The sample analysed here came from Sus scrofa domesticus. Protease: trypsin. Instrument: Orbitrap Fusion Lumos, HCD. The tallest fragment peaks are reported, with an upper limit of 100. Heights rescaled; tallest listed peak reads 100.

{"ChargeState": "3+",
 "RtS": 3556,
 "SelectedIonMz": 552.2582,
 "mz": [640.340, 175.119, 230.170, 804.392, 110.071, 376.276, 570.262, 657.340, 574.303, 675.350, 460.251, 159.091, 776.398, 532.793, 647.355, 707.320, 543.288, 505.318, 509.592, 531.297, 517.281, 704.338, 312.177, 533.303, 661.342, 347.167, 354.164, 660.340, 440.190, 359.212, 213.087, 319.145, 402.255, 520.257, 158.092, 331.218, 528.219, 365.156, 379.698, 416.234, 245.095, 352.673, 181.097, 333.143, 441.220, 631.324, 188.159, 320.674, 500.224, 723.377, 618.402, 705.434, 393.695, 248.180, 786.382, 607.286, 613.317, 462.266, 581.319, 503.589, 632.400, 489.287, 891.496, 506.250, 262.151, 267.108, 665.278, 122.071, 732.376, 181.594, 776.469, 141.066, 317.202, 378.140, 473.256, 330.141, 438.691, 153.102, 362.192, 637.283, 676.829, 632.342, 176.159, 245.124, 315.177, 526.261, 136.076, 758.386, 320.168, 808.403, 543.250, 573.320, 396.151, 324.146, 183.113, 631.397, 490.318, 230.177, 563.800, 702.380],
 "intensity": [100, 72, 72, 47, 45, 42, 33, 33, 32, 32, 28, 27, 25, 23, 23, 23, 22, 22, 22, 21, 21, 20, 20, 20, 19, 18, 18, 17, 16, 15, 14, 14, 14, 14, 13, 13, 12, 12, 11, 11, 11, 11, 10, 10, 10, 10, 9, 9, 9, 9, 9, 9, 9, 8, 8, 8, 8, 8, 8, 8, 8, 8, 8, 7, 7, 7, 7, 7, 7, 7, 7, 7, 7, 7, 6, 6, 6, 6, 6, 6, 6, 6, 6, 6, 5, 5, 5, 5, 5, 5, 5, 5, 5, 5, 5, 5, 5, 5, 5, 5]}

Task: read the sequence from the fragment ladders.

For precursor m/z 552.2582 and charge 3+: neutral mass 1653.753 Da.

y ions: C-terminus first, starting mass water plus a proton (19.018):
y1 175.119: +156.101 = R
y3 347.167: +172.048 = maybe D + G; order not shown
y4 460.251: +113.084 = L/I
y5 607.286: +147.035 = M(+15.99)
y6 704.338: +97.052 = P
What remains between the final y ion and the whole peptide (MH+)? 950.42 = an unread stretch

b series read N-terminus first; origin at a proton (1.007):
b1 359.212: +358.205 = E with the terminal +229.16
b2 416.234: +57.022 = G
b3 517.281: +101.047 = T
b4 574.303: +57.022 = G
b5 675.350: +101.047 = T
b6 804.392: +129.042 = E

Given the precursor mass, the b ion at 804.392 and the y ion at 704.338 break bonds that are 147.04 apart: M(+15.99)

Partial sequence: (tmt)-EGTGTEM(ox)PM(ox)L(172.048 Da)R. I and L are not distinguished.

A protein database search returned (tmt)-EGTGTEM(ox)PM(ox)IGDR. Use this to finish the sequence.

172.048 Da is GD, whose residues add up to 172.048.
Whole peptide: calculated 1653.754 Da, measured 1653.753.

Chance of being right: 99%
Marked peaks: 640.34 = y6-CH4SO, 175.12 = y1, 230.17 = intact tag, 804.39 = b6, 657.34 = b5-H2O, 574.30 = b4, 675.35 = b5, 460.25 = y4, 776.40 = a6, 647.36 = a5, 543.29 = y5-CH4SO, 517.28 = b3, 704.34 = y6, 347.17 = y3, 359.21 = b1, 158.09 = y1-NH3, 331.22 = a1, 416.23 = b2, 352.67 = y6(2+), 320.67 = y6-CH4SO(2+), 786.38 = b6-H2O, 607.29 = y5, 489.29 = a3, 330.14 = y3-NH3